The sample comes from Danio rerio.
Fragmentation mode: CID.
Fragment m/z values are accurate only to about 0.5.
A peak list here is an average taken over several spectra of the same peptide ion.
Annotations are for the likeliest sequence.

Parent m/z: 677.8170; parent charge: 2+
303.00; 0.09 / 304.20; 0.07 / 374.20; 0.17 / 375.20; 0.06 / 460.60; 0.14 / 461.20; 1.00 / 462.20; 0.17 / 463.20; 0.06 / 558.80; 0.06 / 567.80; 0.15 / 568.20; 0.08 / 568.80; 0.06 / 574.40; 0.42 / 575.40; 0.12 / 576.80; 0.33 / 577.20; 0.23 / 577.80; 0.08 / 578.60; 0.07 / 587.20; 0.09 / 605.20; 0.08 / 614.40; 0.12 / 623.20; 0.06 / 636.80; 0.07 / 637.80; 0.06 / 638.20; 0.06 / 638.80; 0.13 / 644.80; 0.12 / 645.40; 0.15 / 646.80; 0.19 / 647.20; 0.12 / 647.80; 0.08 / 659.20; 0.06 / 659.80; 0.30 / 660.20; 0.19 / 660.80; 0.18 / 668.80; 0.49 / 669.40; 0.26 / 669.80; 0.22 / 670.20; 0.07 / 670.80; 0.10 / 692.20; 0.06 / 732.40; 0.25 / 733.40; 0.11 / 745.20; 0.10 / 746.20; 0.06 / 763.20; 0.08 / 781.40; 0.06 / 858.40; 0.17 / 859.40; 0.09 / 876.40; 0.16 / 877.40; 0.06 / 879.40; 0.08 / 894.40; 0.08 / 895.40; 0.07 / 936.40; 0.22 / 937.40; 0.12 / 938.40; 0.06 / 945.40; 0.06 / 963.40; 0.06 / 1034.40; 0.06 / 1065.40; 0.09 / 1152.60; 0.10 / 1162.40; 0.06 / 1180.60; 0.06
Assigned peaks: 374.20 -> y3+; 461.20 -> y4+; 574.40 -> y5+; 645.40 -> y6+; 732.40 -> y7+; 879.40 -> y8+; 936.40 -> y9+; 1065.40 -> y10+; 1152.60 -> y11+; 576.80 -> y11++; 623.20 -> b6+; 781.40 -> b8+; 894.40 -> b9+; 1180.60 -> b12+; 605.20 -> b6-H2O+; 692.20 -> b7-H2O+; 763.20 -> b8-H2O+; 876.40 -> b9-H2O+; 963.40 -> b10-H2O+; 1034.40 -> b11-H2O+; 1162.40 -> b12-H2O+; 668.80 -> prec-H2O++; 375.20 -> y3+ iso1; 462.20 -> y4+ iso1; 575.40 -> y5+ iso1; 733.40 -> y7+ iso1; 937.40 -> y9+ iso1
Putative IDs:
1. TTSEGM(+15.99)SALSAQR | very strong
Backbone bonds with an ion: 10 of 12 | Order not shown by the fragments: A11-Q12